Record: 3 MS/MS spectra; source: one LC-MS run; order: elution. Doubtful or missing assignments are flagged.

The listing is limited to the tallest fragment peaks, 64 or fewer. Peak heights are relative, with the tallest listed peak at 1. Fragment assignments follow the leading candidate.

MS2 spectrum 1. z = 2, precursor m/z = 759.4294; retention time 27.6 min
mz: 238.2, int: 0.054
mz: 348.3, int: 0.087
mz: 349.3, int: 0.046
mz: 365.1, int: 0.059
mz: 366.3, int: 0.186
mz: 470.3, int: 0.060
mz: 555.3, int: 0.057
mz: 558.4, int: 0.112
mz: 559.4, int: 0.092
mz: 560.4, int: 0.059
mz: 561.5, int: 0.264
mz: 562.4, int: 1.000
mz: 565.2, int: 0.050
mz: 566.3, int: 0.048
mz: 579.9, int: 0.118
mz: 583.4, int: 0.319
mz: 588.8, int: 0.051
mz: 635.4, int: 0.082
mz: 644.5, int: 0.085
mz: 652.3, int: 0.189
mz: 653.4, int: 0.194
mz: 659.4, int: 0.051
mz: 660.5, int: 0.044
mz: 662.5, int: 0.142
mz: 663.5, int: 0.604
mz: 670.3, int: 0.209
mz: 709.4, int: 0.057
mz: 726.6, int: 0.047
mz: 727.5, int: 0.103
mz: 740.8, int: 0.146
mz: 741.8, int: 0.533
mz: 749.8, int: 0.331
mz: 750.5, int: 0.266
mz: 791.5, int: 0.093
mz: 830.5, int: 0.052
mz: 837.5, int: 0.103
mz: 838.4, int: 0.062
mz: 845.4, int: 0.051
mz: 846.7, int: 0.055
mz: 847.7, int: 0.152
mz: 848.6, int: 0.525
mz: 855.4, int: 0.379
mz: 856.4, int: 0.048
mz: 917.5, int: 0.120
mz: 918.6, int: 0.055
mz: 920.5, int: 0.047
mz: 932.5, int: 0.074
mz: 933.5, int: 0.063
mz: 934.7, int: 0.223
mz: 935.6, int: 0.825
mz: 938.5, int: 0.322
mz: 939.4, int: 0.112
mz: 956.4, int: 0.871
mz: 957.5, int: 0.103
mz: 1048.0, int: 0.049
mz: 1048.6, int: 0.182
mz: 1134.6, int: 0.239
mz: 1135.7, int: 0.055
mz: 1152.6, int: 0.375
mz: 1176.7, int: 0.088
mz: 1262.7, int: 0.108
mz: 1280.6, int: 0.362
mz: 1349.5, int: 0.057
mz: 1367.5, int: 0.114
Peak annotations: -
ID: unassigned

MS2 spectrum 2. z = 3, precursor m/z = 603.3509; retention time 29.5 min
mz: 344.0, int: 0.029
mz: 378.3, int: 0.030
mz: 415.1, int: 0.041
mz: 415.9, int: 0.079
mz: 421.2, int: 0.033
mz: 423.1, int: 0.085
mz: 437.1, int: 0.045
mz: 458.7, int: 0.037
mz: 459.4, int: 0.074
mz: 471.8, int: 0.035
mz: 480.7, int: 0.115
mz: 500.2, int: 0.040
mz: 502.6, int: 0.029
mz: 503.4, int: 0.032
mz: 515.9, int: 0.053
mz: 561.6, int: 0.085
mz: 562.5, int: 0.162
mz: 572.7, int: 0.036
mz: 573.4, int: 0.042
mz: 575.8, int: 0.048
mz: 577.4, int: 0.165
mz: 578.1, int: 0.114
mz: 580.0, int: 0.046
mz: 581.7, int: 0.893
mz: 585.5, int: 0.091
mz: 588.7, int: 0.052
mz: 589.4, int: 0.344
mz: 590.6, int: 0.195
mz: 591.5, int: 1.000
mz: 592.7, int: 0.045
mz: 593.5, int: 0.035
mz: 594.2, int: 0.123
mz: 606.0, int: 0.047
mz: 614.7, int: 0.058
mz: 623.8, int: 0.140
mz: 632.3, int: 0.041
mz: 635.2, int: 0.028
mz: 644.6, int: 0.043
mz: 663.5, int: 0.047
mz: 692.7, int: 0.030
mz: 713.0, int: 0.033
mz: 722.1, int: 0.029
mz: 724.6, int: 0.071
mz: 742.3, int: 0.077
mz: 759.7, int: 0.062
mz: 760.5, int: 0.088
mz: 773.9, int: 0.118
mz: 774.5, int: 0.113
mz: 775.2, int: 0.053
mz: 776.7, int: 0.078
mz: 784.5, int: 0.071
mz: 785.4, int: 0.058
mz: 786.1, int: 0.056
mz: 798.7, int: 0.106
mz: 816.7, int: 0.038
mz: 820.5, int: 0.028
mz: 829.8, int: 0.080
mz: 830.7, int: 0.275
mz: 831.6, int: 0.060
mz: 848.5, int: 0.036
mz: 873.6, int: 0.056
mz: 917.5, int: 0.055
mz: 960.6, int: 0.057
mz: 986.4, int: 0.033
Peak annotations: -
ID: no reliable match

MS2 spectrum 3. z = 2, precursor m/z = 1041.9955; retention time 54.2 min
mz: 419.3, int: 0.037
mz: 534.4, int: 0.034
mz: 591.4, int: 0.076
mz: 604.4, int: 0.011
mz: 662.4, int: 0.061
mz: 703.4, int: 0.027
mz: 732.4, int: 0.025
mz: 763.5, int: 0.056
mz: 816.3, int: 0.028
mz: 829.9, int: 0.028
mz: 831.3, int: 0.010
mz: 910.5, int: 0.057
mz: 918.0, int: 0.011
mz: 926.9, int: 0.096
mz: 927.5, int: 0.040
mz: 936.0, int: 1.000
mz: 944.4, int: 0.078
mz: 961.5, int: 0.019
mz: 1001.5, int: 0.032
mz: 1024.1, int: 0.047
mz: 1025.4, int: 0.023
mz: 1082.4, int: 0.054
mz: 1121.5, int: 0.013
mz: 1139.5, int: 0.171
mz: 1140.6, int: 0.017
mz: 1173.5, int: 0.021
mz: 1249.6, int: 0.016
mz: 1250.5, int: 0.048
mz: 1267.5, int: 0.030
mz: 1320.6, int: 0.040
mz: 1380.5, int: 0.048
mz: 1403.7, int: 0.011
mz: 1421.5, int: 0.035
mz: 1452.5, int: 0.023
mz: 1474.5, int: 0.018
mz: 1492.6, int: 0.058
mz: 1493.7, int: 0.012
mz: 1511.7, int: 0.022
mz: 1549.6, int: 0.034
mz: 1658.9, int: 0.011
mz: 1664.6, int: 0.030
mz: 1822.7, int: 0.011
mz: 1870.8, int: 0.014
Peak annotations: -
ID: no confident match

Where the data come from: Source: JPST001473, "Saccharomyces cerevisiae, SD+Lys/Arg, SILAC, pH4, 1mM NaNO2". Biological source: Saccharomyces cerevisiae. The study asks how nitrite-derived reactive nitrogen species impair yeast ethanol fermentation, focusing on tyrosine nitration of pyruvate decarboxylase Pdc1. For proteomics, a SILAC design was used: light-labelled untreated cells and heavy-labelled cells treated with 1 mM acidified nitrite for 1 h were mixed, separated by SDS-PAGE, and the gel slices were digested and analysed to find nitrated or aminotyrosine peptides. The sample: material: whole cells; medium: SD medium pH 4.0 with arginine and lysine; time: 1 h; extract: SDS-PAGE gel slice, trypsin digest; silac mix: light untreated control and heavy 1 mM NaNO2. The peptides result from digestion with trypsin. MS/MS on LTQ Orbitrap, fragmentation by CID. Fragment tolerance: 0.5 m/z.